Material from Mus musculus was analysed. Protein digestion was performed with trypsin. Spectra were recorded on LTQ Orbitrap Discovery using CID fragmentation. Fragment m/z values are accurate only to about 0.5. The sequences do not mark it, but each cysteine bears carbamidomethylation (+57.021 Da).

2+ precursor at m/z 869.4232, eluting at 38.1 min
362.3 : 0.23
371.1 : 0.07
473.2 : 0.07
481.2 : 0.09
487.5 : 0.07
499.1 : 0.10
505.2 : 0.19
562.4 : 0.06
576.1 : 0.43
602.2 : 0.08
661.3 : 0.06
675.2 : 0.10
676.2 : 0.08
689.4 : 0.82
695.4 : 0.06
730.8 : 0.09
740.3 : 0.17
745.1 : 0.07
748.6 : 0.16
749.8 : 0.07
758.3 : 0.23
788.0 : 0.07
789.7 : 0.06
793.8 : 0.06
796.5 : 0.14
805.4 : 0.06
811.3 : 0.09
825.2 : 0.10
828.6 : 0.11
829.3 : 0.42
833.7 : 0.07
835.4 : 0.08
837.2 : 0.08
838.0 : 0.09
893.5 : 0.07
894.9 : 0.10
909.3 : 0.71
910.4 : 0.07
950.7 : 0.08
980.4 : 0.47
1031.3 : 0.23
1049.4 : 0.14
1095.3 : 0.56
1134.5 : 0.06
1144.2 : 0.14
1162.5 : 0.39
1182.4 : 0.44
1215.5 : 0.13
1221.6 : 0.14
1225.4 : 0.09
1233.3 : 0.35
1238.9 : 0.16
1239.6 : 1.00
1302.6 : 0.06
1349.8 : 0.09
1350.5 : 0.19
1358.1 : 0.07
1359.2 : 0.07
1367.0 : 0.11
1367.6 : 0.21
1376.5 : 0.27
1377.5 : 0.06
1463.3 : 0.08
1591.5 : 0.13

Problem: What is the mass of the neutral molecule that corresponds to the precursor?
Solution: (m/z − 1.00728) × 2 = 1736.832 Da.

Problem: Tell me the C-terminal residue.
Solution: Lysine, K.

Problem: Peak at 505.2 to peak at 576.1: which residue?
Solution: A difference of 70.9 is observed; it matches alanine (A), residue mass 71.0.

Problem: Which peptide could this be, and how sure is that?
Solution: AGLEQGSDAGYLAE[Methyl]SQK (confidence 0.90)

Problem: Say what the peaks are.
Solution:
y12: 1239.6
y6: 689.4
y8: 909.3
y10: 1095.3
y9: 980.4
y11: 1182.4
y5: 576.1
b9: 829.3
b12: 1162.5
b13: 1233.3
b14: 1376.5
y3: 362.3
b11-H2O: 1031.3
b8: 758.3
y13: 1367.6
y13-NH3: 1350.5
y4: 505.2
b8-H2O: 740.3
y14++: 748.6
b11: 1049.4
y12-H2O: 1221.6
b13-H2O: 1215.5
b16: 1591.5
b5: 499.1
b5-H2O: 481.2
b9-H2O: 811.3
y7-NH3: 835.4
y8 iso1: 910.4
b4: 371.1
y16++: 833.7
y15++: 805.4
b14 iso1: 1377.5
a12: 1134.5

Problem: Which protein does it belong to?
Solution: Trifunctional enzyme subunit alpha, mitochondrial (Hadha, Q8BMS1), residues 310 to 326.

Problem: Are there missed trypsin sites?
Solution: There are none.